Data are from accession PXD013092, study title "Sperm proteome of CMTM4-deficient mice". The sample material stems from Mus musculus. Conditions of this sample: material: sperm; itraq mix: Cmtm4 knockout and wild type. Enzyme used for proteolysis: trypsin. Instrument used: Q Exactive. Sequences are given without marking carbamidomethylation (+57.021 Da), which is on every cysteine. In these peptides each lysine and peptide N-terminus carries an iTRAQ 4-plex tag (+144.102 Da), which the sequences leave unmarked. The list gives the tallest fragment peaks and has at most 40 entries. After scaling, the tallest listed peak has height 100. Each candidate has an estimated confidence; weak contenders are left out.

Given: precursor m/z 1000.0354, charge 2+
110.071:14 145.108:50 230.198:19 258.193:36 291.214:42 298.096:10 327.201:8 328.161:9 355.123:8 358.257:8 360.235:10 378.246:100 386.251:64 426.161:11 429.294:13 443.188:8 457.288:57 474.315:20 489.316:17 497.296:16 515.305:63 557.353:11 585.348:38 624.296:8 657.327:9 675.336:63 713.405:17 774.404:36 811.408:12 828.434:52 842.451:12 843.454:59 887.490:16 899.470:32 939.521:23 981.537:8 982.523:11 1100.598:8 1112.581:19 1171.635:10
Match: LQAQQDAVNIVCHSK 0.99
Modified residues: only the fixed ones | Theoretical neutral mass: 1998.0560 Da | Precursor mass error: +0.1 ppm | Bonds covered: 13 of 14 | Protein's organism: Mus musculus | Measured neutral mass: 1998.056 Da
Peak identities:
- 110.071: immonium H
- 145.108: tag ion
- 230.198: a1
- 258.193: b1
- 291.214: y1
- 298.096: internal-CH
- 327.201: internal-VNI
- 328.161: internal-QAQ
- 358.257: a2
- 360.235: y2-H2O
- 378.246: y2
- 386.251: b2
- 429.294: a3
- 443.188: internal-AQQD
- 457.288: b3
- 497.296: y3-H2O
- 515.305: y3
- 557.353: a4
- 585.348: b4
- 657.327: y4-H2O
- 675.336: y4
- 713.405: b5
- 774.404: y5
- 811.408: b13++
- 828.434: b6
- 887.490: y6
- 899.470: b7
- 1100.598: y8
- 1112.581: b9
- 1171.635: y9